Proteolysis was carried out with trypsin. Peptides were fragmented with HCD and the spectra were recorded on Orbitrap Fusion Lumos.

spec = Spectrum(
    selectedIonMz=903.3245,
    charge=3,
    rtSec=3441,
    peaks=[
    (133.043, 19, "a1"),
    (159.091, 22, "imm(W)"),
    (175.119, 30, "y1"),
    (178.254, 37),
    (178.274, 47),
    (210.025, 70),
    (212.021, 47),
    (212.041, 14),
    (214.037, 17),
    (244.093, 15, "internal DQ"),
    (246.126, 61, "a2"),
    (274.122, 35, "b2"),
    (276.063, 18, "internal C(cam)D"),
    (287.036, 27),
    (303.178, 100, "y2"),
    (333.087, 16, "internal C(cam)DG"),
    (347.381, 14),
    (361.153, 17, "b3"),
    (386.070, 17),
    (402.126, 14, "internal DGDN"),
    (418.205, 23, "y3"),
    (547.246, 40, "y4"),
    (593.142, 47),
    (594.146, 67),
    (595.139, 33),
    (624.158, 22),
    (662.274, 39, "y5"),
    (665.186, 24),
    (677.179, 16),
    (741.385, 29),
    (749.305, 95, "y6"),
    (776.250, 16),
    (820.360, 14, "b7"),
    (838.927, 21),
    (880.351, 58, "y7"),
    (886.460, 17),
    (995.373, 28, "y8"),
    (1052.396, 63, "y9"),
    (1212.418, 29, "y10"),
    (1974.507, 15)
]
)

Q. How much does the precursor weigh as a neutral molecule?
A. 2706.952 Da; that is (m/z − 1.00728) times 3.

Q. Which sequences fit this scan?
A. C(cam)ISSSWVC(cam)DGDNDC(cam)GDMSDEDQR 0.99

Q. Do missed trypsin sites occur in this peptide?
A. There are none.